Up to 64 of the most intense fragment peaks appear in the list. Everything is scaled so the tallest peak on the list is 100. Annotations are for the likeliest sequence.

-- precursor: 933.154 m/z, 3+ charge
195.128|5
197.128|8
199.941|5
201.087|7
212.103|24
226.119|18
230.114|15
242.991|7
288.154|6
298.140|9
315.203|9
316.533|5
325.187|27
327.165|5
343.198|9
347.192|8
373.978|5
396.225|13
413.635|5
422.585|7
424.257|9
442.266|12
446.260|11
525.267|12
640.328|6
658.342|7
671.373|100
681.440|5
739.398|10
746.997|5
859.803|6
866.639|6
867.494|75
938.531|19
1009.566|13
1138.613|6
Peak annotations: 197.128: int PV | 201.087: int AE | 212.103: b3-H2O | 226.119: int PQ | 230.114: b3 | 288.154: int TVS | 315.203: a4 | 325.187: b4-H2O | 343.198: b4 | 347.192: y3 | 396.225: int PQVA | 424.257: b5-H2O | 442.266: b5 | 446.260: y4 | 525.267: int PQVAE | 640.328: b7-H2O | 658.342: b7 | 671.373: y6 | 739.398: b8-H2O | 867.494: y8 | 938.531: y9 | 1009.566: y10 | 1138.613: y11
Proposed peptide: GTALVDTVSSLLQESSAEAAPVPQVAEK (strong)
Monoisotopic mass: 2796.4393 Da
Share of listed intensity explained: 85%
Backbone bonds with an ion: 11 of 27
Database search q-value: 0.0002
Measured neutral mass: 2796.440 Da

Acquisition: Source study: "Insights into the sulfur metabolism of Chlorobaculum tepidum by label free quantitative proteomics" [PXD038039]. In terms of species, the sample is from Chlorobaculum tepidum TLS. Conditions of this sample: material: extracellular sulfur globules; time: 40 hours post incubation. The proteins had been digested by trypsin. Fragmentation was carried out by HCD.